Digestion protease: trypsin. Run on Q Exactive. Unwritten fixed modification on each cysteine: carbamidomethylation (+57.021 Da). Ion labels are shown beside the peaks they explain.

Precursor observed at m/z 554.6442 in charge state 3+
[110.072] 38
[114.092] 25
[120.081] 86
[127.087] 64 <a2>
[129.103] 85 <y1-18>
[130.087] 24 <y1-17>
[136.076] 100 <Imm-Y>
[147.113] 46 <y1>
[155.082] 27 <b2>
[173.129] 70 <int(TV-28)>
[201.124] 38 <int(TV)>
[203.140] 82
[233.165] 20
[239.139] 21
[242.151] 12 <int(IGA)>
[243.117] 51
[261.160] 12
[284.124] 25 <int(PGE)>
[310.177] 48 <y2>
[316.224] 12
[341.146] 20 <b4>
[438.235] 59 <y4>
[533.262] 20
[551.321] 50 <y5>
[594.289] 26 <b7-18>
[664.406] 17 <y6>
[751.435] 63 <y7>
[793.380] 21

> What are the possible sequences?
1) GPGEGLTVTVSLIGAYK	high